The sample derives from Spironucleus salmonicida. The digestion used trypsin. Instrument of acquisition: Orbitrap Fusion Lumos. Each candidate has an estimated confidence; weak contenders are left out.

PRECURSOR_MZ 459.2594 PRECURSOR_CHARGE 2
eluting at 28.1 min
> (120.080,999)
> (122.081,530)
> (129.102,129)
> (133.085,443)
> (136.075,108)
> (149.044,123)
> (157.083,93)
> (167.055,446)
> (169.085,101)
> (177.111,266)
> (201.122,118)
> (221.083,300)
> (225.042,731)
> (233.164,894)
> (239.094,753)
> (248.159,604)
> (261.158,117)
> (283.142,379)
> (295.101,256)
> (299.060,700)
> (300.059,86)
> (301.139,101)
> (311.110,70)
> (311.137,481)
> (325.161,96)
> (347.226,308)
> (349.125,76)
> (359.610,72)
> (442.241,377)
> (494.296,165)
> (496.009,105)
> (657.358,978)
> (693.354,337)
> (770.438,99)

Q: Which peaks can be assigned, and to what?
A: 248.159 [y2 +TK]; 347.226 [y3 +V]; 494.296 [y4 +F]; 657.358 [y5 +Y]; 770.438 [y6 +I]; 261.158 [b2 +FI]; 129.102 [y1-H2O]; 233.164 [a2]; 120.080 [imm F]; 136.075 [imm Y]

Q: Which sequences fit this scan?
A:
1. FIYFVTK (99%)

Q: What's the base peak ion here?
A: m/z: 120.080 | Ion: imm F | Description: the immonium ion of phenylalanine

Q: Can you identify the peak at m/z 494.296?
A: The identity of the m/z 494.296 peak is y4: the last 4 residues (FVTK), charge 1+.